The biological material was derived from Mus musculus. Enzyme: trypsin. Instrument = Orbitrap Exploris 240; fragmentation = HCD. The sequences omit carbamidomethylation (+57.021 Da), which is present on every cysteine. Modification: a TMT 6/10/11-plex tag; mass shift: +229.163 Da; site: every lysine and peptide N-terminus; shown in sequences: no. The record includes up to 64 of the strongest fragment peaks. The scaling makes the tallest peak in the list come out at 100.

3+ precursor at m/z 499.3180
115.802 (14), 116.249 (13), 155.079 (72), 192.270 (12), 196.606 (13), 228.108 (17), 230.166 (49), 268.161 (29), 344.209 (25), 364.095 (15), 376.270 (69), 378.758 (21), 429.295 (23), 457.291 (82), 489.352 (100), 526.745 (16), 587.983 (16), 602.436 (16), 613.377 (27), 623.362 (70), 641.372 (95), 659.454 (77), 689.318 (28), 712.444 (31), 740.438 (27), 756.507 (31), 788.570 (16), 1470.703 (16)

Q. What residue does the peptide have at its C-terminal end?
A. Lysine, written K.

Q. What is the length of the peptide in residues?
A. It has 10 residues.

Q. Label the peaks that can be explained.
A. 376.27 -> y1, 489.35 -> y2, 602.44 -> y3, 659.45 -> y4, 756.51 -> y5, 378.76 -> y5^2, 344.21 -> b1, 457.29 -> b2, 641.37 -> b4, 740.44 -> b5, 623.36 -> b4-H2O, 429.30 -> a2, 613.38 -> a4, 712.44 -> a5, 155.08 -> internal-PG, 268.16 -> internal-PGL, 230.17 -> intact tag

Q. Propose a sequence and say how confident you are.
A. {"NLPSVPGLLK": 0.99}